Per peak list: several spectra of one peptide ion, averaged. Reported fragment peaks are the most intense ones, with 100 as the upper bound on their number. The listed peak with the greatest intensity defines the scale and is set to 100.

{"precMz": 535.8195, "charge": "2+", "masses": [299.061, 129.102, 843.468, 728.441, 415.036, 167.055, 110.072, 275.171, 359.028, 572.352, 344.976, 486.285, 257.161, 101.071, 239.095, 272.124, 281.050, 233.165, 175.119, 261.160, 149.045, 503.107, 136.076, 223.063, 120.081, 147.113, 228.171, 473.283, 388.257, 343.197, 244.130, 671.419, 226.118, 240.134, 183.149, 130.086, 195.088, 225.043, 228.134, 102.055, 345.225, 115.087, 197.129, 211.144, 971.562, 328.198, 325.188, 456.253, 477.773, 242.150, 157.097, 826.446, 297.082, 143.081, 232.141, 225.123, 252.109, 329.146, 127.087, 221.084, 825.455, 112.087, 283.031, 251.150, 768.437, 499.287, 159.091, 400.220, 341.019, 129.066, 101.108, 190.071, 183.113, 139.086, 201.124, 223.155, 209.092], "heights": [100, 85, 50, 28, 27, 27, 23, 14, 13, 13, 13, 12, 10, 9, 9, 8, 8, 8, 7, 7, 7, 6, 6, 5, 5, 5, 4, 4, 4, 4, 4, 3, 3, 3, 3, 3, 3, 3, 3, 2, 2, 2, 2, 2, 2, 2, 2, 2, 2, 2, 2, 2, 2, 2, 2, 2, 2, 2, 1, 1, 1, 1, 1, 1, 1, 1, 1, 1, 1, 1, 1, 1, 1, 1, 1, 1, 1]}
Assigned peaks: 232.14 is y2 +RG; 345.23 is y3 +L; 473.28 is y4 +Q; 572.35 is y5 +V; 671.42 is y6 +V; 728.44 is y7 +G; 843.47 is y8 +D; 971.56 is y9 +K; 486.29 is y9 2+; 228.17 is b2 +VK; 343.20 is b3 +D; 400.22 is b4 +G; 499.29 is b5 +V; 328.20 is y3-NH3; 456.25 is y4-NH3; 825.46 is y8-H2O; 826.45 is y8-NH3; 477.77 is y9-NH3 2+; 211.14 is b2-NH3; 325.19 is b3-H2O; 272.12 is internal DGV; 101.07 is imm(Q); 101.11 is imm(K); 112.09 is imm(R-NH3)
Sequences that fit:
1. VKDGVVQLRG (almost certain)
Modified residues: none
Chemical formula: C46H83N15O14
Calculated monoisotopic mass: 1069.6244 Da
Explained intensity: 26%
Bond coverage: 8 of 9
From protein: Nitrite reductase (NADH) small subunit (nirD, P0A9I8)
Protein positions: 99-108
Organism: Escherichia coli
Order not shown by the fragments: R9-G10

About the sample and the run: Species: Escherichia coli. For these spectra the fragmentation method was HCD.